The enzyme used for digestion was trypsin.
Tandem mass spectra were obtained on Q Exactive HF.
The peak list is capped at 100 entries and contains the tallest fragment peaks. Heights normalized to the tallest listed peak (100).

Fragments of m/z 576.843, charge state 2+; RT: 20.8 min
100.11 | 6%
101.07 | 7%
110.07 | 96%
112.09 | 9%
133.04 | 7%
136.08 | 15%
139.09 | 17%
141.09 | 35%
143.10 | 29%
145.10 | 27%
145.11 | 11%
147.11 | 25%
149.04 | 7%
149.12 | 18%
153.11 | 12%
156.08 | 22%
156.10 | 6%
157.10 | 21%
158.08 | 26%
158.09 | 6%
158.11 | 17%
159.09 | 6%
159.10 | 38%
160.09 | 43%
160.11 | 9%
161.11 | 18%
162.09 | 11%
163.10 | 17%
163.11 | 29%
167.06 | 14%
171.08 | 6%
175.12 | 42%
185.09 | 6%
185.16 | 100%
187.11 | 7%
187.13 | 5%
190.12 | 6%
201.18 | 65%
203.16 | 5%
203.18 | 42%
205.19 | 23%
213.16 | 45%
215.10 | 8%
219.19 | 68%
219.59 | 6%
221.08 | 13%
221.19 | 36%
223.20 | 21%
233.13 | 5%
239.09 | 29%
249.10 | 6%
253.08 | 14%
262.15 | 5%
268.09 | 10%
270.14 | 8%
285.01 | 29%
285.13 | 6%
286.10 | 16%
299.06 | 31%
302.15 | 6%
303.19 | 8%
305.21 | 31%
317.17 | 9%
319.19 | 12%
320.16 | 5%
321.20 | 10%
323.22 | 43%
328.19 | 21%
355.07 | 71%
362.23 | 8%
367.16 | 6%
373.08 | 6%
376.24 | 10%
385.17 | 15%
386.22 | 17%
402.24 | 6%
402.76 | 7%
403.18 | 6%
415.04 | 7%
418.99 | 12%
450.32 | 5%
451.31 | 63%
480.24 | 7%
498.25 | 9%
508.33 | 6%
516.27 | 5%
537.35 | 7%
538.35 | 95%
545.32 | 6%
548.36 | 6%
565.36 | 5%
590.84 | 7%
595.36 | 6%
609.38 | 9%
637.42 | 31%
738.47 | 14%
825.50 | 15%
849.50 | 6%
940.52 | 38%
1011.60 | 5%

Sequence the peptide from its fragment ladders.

Given a precursor m/z of 576.843 and a charge of 2+, the neutral mass equals 1151.671 Da.

Stepping through the y ions from the C-terminus, beginning from water plus a proton (19.018):
y1 451.31: +432.29 = K(+304.21)
y2 538.35: +87.04 = S
y3 637.42: +99.07 = V
y4 738.47: +101.05 = T
y5 825.50: +87.03 = S
y6 940.52: +115.02 = D
The whole peptide (MH+) lies 212.16 above the last y ion, matching maybe L/I + V; order not shown

The b ladder begins at 1.007 (a proton) and is read from the N-terminus:
b2 213.16: +212.15 = maybe L/I + V; order not shown
b3 328.19: +115.03 = D

What the steps support is [gap 212.15]DSTVSK(itraq8); they leave the rest open.

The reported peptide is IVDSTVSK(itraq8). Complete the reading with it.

212.15 = IV (calculated 212.152)
Whole peptide: calculated 1151.670 Da, measured 1151.671.

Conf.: 0.99
Identified fragments: a2 185.16, y2 538.35, y1 451.31, b2 213.16, y6 940.52, y3 637.42, b3 328.19, y5 825.50, y4 738.47, b5-H2O 498.25, int(VDST) 403.18